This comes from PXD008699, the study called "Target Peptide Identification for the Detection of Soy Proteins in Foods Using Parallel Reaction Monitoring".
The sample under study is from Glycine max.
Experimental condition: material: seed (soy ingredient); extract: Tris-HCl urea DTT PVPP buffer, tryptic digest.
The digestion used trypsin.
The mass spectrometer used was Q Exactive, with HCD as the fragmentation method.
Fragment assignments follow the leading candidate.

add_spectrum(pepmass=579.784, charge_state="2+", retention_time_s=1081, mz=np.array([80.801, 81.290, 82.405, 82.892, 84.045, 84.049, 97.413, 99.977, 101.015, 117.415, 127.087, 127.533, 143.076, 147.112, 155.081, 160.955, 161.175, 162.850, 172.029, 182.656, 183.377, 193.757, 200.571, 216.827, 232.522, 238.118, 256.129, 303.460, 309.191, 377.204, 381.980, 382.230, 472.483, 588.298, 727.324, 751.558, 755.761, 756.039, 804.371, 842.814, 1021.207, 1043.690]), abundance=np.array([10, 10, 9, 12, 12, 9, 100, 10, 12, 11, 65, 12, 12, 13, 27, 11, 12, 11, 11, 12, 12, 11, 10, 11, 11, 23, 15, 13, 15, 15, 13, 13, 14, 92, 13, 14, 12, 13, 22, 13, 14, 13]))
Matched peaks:
147.112: y1 +K
377.204: y3 +TE
588.298: y5 +PN
804.371: y7 +TD
155.081: b2 +GP
256.129: b3 +T
238.118: b3-H2O
127.087: a2
84.045: immonium E-H2O
Likeliest peptide: GPTVTDPNTEK
Match confidence: 99%
PTMs: none; Theoretical neutral mass: 1157.5564 Da; Explained intensity: 37%; Observed mass: 1157.553 Da